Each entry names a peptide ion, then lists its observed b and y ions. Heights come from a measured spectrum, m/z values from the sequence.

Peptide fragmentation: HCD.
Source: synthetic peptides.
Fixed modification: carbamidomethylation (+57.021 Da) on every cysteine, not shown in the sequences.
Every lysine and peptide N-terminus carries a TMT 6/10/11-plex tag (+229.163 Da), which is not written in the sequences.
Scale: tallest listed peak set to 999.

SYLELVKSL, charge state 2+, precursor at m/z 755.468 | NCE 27
317.202=290 b1
480.266=290 b2
576.392=370 y3
593.350=240 b3
646.405=999 b7^2
675.460=220 y4
689.921=480 b8^2
722.392=390 b4
788.544=350 y5
835.476=240 b5
917.587=220 y6
934.545=350 b6
1030.671=160 y7
1193.734=100 y8

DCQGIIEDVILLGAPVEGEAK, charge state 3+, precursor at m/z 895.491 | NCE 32
376.276=140 y1
447.313=160 y2
479.774=240 y7^2
515.293=40 y8^2
576.355=40 y3
633.286=30 b3
633.377=220 y4
690.308=60 b4
762.419=180 y5
803.392=490 b5
861.488=40 y6
916.476=180 b6
941.540=20 y16^2
958.541=999 y7
1029.578=140 y8
1045.519=60 b7
1086.599=569 y9
1160.546=350 b8
1199.683=90 y10
1259.614=280 b9
1312.767=40 y11
1372.698=130 b10
1485.782=50 b11
1598.866=20 b12
1655.888=10 b13
1726.925=20 b14

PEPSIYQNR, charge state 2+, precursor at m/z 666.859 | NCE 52
175.119=839 y1
289.162=190 y2
327.223=70 b1
417.220=100 y3
456.266=999 b2
553.318=150 b3
580.284=90 y4
640.350=599 b4
693.368=40 y5
753.434=90 b5
780.400=20 y6
877.453=160 y7

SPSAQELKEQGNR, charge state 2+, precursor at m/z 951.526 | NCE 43
175.119=320 y1
289.162=50 y2
317.202=999 b1
346.183=140 y3
474.242=420 y4
501.287=200 b3
537.317=40 y7^2
572.324=140 b4
603.284=140 y5
650.387=30 b8^2
665.867=20 y9^2
700.383=160 b5
701.386=60 y10^2
714.909=40 b9^2
778.938=30 b10^2
793.428=190 y12^2
829.425=210 b6
864.470=40 b12^2
942.509=130 b7
960.542=80 y6
1073.626=170 y7
1202.669=60 y8
1330.728=30 y9
1401.765=40 y10
1488.797=30 y11
1585.850=130 y12

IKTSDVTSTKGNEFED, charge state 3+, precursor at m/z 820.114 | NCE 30
263.087=11 y2
343.254=75 b1
350.760=54 b2^2
401.284=43 b3^2
410.156=43 y3
444.800=54 b4^2
502.313=999 b5^2
551.847=247 b6^2
602.371=268 b7^2
628.304=21 y9^2
645.887=107 b8^2
696.411=43 b9^2
875.040=129 b10^2
960.572=75 b12^2
1003.619=43 b5
1025.093=86 b13^2
1058.544=43 y15^2
1067.521=54 y7
1098.628=75 b14^2
1102.687=32 b6
1168.568=43 y8
1203.735=32 b7
1255.600=75 y9
1356.648=54 y10
1455.716=107 y11

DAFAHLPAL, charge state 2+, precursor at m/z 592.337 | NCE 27
203.139=30 y2
300.192=999 y3
386.203=569 b5^2
413.276=90 y4
442.745=400 b6^2
491.271=60 b7^2
526.790=190 b8^2
563.303=20 b3
634.340=110 b4
771.399=230 b5
884.483=460 b6

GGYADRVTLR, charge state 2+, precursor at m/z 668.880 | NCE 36
175.119=699 y1
287.192=70 b1
288.203=60 y2
322.714=40 y5^2
344.213=40 b2
389.251=40 y3
425.224=80 b6^2
474.759=30 b7^2
488.319=300 y4
507.276=120 b3
525.282=90 b8^2
525.788=50 y9^2
578.314=110 b4
581.825=380 b9^2
644.420=539 y5
693.341=999 b5
849.442=50 b6
948.510=30 b7
1049.558=30 b8
1050.569=40 y9
1162.642=400 b9

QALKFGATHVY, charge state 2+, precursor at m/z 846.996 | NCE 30
281.150=10 y2
358.229=90 b1
418.208=70 y3
429.266=60 b2
519.256=30 y4
523.842=30 b5^2
542.350=40 b3
552.352=40 b6^2
587.871=120 b7^2
638.395=300 b8^2
647.315=10 y6
706.924=999 b9^2
756.459=470 b10^2
794.383=20 y7
899.608=50 b4
1046.676=30 b5
1103.698=30 b6
1151.641=20 y8
1174.735=40 b7
1275.782=40 b8
1335.762=20 y10

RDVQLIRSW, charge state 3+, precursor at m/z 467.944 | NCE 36
193.639=110 b1^2
205.097=287 y1
251.153=999 b2^2
292.129=233 y2
300.687=110 b3^2
364.716=588 b4^2
421.258=753 b5^2
448.230=260 y3
477.800=452 b6^2
501.298=110 b2
561.314=876 y4
599.367=329 b8^2
600.367=493 b3
674.398=931 y5
728.425=137 b4
802.457=315 y6
841.509=315 b5
901.525=329 y7

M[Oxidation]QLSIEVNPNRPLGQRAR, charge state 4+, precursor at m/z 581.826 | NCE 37
175.119=190 y1
246.156=70 y2
294.172=20 y5^2
377.206=160 b1
388.895=260 y10^3
399.241=70 y7^2
402.257=20 y3
426.909=170 y11^3
459.932=410 y12^3
477.291=70 y8^2
502.946=190 y13^3
505.264=579 b2
530.316=20 y4
534.313=40 y9^2
540.641=120 y14^3
569.652=90 y15^3
582.839=999 y10^2
587.337=30 y5
607.346=30 y16^3
618.348=250 b3
639.861=839 y11^2
650.033=20 y17^3
689.395=849 y12^2
700.421=10 y6
705.380=539 b4
717.395=10 b17^3
753.916=829 y13^2
797.474=100 y7
810.458=320 y14^2
818.464=180 b5
853.974=400 y15^2
910.516=90 y16^2
947.507=280 b6
974.545=60 y17^2
1046.575=30 b7
1160.618=10 b8

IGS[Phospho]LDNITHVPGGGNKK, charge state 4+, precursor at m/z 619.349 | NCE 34
372.569=10 y7^3
376.276=10 y1
481.313=10 y5^2
509.824=30 y6^2
558.351=999 y7^2
560.670=10 y12^3
607.885=90 y8^2
630.813=70 b9^2
676.414=20 y9^2
680.358=20 b4
726.938=20 y10^2
909.428=10 b6

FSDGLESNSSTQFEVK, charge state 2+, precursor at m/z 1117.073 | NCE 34
376.276=669 y1
377.239=230 b1
464.271=120 b2
475.344=430 y2
579.298=999 b3
604.387=230 y3
636.319=140 b4
749.403=200 b5
751.455=220 y4
878.446=330 b6
879.514=140 y5
965.478=90 b7
980.561=110 y6
1067.593=90 y7
1079.521=120 b8
1154.625=120 y8
1166.553=80 b9
1253.585=60 b10
1268.668=70 y9
1354.632=60 b11
1355.700=210 y10
1482.691=70 b12
1484.743=100 y11
1629.759=30 b13
1654.849=150 y13
1758.802=60 b14
1856.907=40 y15
1857.870=40 b15